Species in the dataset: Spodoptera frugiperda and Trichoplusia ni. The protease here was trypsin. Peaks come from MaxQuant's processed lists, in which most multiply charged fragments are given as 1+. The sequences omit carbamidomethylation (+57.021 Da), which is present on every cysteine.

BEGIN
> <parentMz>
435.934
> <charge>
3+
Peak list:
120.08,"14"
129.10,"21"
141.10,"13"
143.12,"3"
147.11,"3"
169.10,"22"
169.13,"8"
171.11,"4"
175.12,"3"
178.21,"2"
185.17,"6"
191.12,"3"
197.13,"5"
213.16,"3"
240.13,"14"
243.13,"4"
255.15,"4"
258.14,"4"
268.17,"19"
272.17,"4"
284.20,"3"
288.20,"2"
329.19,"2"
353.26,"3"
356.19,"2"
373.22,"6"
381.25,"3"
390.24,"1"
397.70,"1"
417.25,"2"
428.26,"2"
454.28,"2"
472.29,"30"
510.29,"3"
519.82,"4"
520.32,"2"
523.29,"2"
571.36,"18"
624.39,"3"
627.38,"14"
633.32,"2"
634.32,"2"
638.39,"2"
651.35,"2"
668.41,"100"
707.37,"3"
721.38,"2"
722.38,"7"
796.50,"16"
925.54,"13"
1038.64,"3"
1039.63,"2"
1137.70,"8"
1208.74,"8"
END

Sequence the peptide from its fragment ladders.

Precursor record: m/z 435.934 | charge 3+ | neutral mass 1304.780 Da.

Beginning at water plus a proton (19.018), read the y ions from the C-terminus:
y1 175.12: +156.10 = R
y2 272.17: +97.05 = P
y3 373.22: +101.05 = T
y4 472.29: +99.07 = V
y5 571.36: +99.07 = V
y6 668.41: +97.05 = P
y7 796.50: +128.09 = K
y8 925.54: +129.04 = E
y9 1038.64: +113.10 = L/I
y10 1137.70: +99.06 = V
y11 1208.74: +71.04 = A
Step from the final y ion to the whole peptide (MH+): 97.05 = P

b fragments, read from the N-terminus, starting with one proton (1.007):
b2 169.10: +168.09 = possibly A + P
b3 268.17: +99.07 = V
b4 381.25: +113.08 = L/I
b5 510.29: +129.04 = E
b6 638.39: +128.10 = K

We match the spectrum to PAVIEKPVVTPR, calculated mass 1304.782 Da. The ladders do not distinguish L from I.

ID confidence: secure
Identified fragments:
141.10  a2
143.12  int. AV-CO
169.10  b2
169.13  int. PV-CO
171.11  int. AV
175.12  y1
185.17  int. VI-CO
197.13  int. PV
213.16  int. VI
240.13  int. EK-H2O
243.13  int. IE
255.15  y2-NH3
258.14  int. EK
268.17  b3
272.17  y2
284.20  int. AVI
353.26  a4
356.19  y3-NH3
373.22  y3
381.25  b4
390.24  y7-NH3++
454.28  y4-H2O
472.29  y4
510.29  b5
519.82  y9++
571.36  y5
638.39  b6
668.41  y6
796.50  y7
925.54  y8
1038.64  y9
1137.70  y10
1208.74  y11